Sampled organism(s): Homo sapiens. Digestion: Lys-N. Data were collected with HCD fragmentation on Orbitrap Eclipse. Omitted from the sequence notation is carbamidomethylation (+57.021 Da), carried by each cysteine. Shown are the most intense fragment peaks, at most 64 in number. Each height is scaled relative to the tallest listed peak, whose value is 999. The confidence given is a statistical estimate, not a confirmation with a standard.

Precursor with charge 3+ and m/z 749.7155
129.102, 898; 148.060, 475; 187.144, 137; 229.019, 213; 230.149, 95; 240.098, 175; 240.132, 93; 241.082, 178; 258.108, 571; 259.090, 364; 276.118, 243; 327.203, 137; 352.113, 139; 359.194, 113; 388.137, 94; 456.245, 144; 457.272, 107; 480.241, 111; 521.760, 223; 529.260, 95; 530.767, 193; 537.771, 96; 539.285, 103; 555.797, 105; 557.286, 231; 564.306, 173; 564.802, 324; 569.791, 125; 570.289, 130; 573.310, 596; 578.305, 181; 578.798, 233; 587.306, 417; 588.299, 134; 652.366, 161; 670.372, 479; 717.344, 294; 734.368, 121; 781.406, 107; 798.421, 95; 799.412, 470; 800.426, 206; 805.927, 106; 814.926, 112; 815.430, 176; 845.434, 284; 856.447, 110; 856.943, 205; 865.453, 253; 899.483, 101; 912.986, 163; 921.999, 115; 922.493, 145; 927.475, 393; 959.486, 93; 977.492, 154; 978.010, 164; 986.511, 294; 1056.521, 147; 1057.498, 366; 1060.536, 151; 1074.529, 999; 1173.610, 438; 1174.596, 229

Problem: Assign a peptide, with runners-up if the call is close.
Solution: KTETQEKNTLPTKETIEQE (0.99)

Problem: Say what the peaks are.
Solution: 148.060 (y1), 230.149 (b2), 258.108 (y2-H2O), 259.090 (y2-NH3), 276.118 (y2), 327.203 (internal PTK), 359.194 (b3), 388.137 (y3-NH3), 456.245 (internal PTKE), 480.241 (b8++), 521.760 (b9-H2O++), 529.260 (y9-NH3++), 530.767 (b9++), 537.771 (y9++), 570.289 (b5-H2O), 578.305 (b10-H2O++), 578.798 (b10-NH3++), 587.306 (b10++), 588.299 (b5), 670.372 (internal PTKETI), 717.344 (b6), 805.927 (b14-H2O++), 814.926 (b14++), 815.430 (b14++ isotope), 845.434 (b7), 856.447 (b15-H2O++), 856.943 (b15-NH3++), 865.453 (b15++), 912.986 (b16-H2O++), 921.999 (b16++), 922.493 (b16++ isotope), 959.486 (b8), 977.492 (y8), 978.010 (b17-NH3++), 986.511 (b17++), 1056.521 (y9-H2O), 1057.498 (y9-NH3), 1060.536 (b9), 1074.529 (y9), 1173.610 (b10)